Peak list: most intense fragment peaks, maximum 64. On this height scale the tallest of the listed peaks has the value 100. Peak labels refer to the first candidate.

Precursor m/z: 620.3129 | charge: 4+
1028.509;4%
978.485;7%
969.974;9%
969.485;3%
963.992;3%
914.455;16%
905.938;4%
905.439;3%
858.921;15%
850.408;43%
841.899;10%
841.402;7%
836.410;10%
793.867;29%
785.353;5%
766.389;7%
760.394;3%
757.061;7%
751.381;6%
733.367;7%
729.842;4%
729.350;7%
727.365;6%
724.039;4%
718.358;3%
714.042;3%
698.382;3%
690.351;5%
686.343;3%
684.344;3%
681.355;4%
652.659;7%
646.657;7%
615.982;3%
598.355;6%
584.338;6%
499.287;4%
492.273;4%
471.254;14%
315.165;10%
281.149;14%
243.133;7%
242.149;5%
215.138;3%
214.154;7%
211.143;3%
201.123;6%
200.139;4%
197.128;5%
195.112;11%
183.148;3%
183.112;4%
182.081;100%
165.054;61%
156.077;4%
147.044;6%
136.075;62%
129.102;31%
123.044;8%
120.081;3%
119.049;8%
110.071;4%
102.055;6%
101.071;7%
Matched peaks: 182.081 [y1 +Y]; 281.149 [y2 +V]; 200.139 [b2 +KA]; 315.165 [b3 +N[Deamidated]]; 471.254 [b5 +GV]; 584.338 [b6 +L]; 698.382 [b7 +N]; 729.350 [b13^2+]; 793.867 [b14^2+ +E]; 850.408 [b15^2+ +I]; 914.455 [b16^2+ +K]; 978.485 [b17^2+ +Q]; 652.659 [b17^3+]; 690.351 [b18^3+ +I]; 733.367 [b19^3+ +E]; 766.389 [b20^3+ +V]; 183.112 [b2-17]; 681.355 [b7-17]; 785.353 [b14-17^2+]; 841.402 [b15-18^2+]; 841.899 [b15-17^2+]; 905.938 [b16-17^2+]; 969.485 [b17-18^2+]; 969.974 [b17-17^2+]; 214.154 [internal-QI-28]; 215.138 [internal-EI-28]; 242.149 [internal-QI]; 243.133 [internal-EI]; 499.287 [internal-EIKQ]; 101.071 [immonium Q]; 102.055 [immonium E]; 136.075 [immonium Y]
Sequences that fit:
- KAN[Deamidated]GVLNTEDREEEIKQIEVY, 95%
Explained intensity: 63%
Backbone bonds with an ion: 13 of 20
From protein: ERC protein 2 (ERC2, O15083)
Protein positions: 405-425
Taxon: Homo sapiens
Neutral mass: 2477.222 Da
Order not fixed by the main ion series: K1-A2, G4-V5, T8-E13

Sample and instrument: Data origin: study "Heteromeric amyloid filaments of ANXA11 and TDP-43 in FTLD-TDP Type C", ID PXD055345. The biological source of the sample is Homo sapiens. The sample: material: prefrontal cortex, sarkosyl-insoluble filament extract; clinical group: FTLD-TDP type C; extract: sarkosyl-insoluble, chymotrypsin digest; fraction: 1. Digestion was done with chymotrypsin. Recorded with HCD fragmentation (instrument: Q Exactive Plus).